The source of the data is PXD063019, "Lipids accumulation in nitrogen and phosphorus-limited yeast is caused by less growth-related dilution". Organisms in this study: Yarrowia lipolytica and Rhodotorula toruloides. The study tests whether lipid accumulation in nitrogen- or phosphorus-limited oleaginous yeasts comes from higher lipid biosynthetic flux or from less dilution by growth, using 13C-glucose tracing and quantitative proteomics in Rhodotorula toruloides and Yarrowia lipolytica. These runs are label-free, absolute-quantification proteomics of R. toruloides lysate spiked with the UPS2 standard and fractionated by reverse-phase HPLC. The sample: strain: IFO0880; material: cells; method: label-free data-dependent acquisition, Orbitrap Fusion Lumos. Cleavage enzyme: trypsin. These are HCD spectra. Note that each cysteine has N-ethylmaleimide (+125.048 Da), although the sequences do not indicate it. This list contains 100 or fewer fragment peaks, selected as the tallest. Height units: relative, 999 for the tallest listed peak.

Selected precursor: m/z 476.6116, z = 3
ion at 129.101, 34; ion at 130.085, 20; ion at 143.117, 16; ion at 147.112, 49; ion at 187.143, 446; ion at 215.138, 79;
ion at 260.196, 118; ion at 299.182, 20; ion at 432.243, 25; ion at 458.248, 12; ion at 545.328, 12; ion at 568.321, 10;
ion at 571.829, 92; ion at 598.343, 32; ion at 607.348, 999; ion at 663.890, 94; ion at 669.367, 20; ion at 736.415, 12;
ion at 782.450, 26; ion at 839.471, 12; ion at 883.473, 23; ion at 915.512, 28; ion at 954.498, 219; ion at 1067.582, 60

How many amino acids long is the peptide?
Length: 14 residues.

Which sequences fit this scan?
TLAARPTATIGDLK, very high, 99%

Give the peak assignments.
ion	m/z
y1-18	129.101
y1-17	130.085
y1	147.112
a2	187.143
b2	215.138
y2	260.196
AAR internal	299.182
y4	432.243
y5	545.328
y11^2	571.829
y12-18^2	598.343
y12^2	607.348
y13^2	663.890
b8	782.450
y9	915.512